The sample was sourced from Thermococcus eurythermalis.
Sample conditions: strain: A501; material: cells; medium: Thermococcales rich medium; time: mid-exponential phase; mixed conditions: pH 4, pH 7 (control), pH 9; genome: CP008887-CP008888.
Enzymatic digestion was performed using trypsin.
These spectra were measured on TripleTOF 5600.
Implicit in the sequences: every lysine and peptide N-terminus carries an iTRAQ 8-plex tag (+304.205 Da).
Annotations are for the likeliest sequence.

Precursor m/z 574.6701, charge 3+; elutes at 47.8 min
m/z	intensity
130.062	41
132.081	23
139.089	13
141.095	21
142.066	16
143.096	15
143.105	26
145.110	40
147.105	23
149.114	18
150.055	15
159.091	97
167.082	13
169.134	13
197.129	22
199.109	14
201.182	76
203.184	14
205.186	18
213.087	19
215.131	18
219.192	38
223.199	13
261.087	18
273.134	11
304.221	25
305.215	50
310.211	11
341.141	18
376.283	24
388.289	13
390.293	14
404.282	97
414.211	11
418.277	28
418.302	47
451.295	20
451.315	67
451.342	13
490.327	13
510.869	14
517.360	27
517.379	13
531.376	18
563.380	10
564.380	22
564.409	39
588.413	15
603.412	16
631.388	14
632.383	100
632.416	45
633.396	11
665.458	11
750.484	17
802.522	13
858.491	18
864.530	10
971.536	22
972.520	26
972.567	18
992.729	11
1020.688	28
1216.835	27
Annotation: 159.091 W immonium | 305.215 intact tag | 341.141 PEN internal | 376.283 a_1 | 404.282 b_1 | 414.211 NWL internal | 451.315 y_1 | 517.360 b_2 | 564.409 y_2 | 632.383 b_3 | 633.396 b_3 isotope | 750.484 y_3 | 858.491 b_5 | 864.530 y_4 | 972.520 b_6
Candidates, best first:
1) VIDPENWLK	confident
Mass error: -5.1 ppm
Bonds covered: 7 of 8
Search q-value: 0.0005
Protein match: CCA-adding enzyme (cca, A0A097QST4)
Location: 209-217
Organism: Thermococcus eurythermalis
Neutral mass: 1720.988 Da